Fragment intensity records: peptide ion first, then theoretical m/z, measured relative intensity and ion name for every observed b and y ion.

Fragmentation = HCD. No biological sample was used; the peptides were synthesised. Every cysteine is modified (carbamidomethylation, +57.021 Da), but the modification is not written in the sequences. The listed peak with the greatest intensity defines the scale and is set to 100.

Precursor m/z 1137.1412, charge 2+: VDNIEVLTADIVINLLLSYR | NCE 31
175.119,"27" = y1
215.103,"6" = b2
329.146,"78" = b3
338.182,"24" = y2
425.214,"69" = y3
442.230,"39" = b4
538.298,"53" = y4
571.272,"86" = b5
651.382,"23" = y5
670.341,"60" = b6
764.466,"17" = y6
783.425,"24" = b7
878.509,"58" = y7
884.472,"7" = b8
955.509,"7" = b9
991.594,"80" = y8
1070.536,"16" = b10
1090.662,"90" = y9
1203.746,"52" = y10
1318.773,"86" = y11
1389.810,"71" = y12
1490.858,"100" = y13
1603.942,"61" = y14
1703.010,"14" = y15

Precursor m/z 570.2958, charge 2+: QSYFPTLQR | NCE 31
175.119,"5" = y1
216.098,"7" = b2
303.178,"3" = y2
307.685,"14" = y5^2+
379.161,"7" = b3
381.219,"3" = y6^2+
416.262,"3" = y3
517.309,"7" = y4
614.362,"100" = y5
761.430,"24" = y6
924.494,"24" = y7
1011.526,"8" = y8

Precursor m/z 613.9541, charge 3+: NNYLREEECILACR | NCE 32
175.119,"13" = y1
229.093,"20" = b2
260.139,"3" = y4^2+
335.150,"10" = y2
392.156,"9" = b3
406.187,"51" = y3
460.217,"2" = b7^2+
519.271,"100" = y4
524.738,"3" = b8^2+
604.754,"2" = b9^2+
632.355,"33" = y5
661.342,"2" = b5
668.311,"18" = y10^2+
724.853,"58" = y11^2+
790.384,"2" = b6
792.385,"20" = y6
806.385,"81" = y12^2+
863.406,"14" = y13^2+
919.427,"5" = b7
921.428,"7" = y7
1048.469,"13" = b8
1050.471,"3" = y8
1208.500,"8" = b9
1321.584,"2" = b10

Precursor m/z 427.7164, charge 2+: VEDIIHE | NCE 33
148.060,"1" = y1
229.118,"20" = b2
285.119,"100" = y2
344.145,"6" = b3
398.203,"18" = y3
511.287,"5" = y4
626.314,"26" = y5
755.357,"21" = y6

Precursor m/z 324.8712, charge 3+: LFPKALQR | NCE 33
175.119,"42" = y1
279.176,"2" = b5^2+
303.178,"9" = y2
308.200,"5" = y5^2+
356.727,"17" = y6^2+
416.262,"16" = y3
487.299,"100" = y4
615.394,"64" = y5
712.446,"7" = y6

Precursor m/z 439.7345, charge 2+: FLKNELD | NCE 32
134.045,"67" = y1
247.129,"15" = y2
261.160,"20" = b2
316.674,"13" = b5^2+
389.255,"7" = b3
490.214,"5" = y4
503.298,"30" = b4
618.309,"82" = y5
632.340,"100" = b5
731.393,"27" = y6
745.424,"6" = b6